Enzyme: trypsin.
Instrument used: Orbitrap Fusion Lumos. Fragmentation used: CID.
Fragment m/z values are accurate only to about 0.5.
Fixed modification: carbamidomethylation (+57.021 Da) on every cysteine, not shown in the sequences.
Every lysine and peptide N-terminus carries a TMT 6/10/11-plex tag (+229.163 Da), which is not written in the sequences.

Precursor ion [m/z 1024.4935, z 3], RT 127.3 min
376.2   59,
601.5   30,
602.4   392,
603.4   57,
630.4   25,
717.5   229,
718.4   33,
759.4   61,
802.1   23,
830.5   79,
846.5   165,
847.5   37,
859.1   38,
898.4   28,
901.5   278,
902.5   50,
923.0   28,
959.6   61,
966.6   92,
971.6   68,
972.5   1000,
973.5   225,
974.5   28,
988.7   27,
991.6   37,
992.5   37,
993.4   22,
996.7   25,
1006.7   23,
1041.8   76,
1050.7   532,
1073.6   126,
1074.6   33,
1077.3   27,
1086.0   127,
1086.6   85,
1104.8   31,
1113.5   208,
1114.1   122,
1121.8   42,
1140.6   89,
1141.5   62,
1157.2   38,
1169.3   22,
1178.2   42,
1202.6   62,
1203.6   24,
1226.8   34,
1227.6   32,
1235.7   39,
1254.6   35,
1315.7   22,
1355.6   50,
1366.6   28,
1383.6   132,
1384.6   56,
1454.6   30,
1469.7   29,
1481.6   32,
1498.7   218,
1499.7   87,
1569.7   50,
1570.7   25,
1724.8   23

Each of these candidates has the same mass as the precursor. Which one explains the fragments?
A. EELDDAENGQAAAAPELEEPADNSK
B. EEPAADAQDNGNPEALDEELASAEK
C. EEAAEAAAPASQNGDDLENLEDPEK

(C)

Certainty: 0.99
Labelled peaks: 376.2 is y1 | 602.4 is y3 | 603.4 is y3+i | 630.4 is b4 | 717.5 is y4 | 718.4 is y4+i | 759.4 is b5 | 802.1 is y12(2+) | 830.5 is b6 | 846.5 is y5 | 847.5 is y5+i | 859.1 is y13(2+) | 901.5 is b7 | 902.5 is b7+i | 923.0 is y14(2+) | 959.6 is y6 | 966.6 is y15(2+) | 972.5 is b8 | 973.5 is b8+i | 1050.7 is y17(2+) | 1073.6 is y7 | 1074.6 is y7+i | 1086.0 is y18(2+) | 1113.5 is b20(2+) | 1121.8 is y19(2+) | 1140.6 is b10 | 1141.5 is b10+i | 1157.2 is y20(2+) | 1178.2 is b21(2+) | 1202.6 is y8 | 1203.6 is y8+i | 1235.7 is b22(2+) | 1315.7 is y9 | 1355.6 is b12 | 1469.7 is b13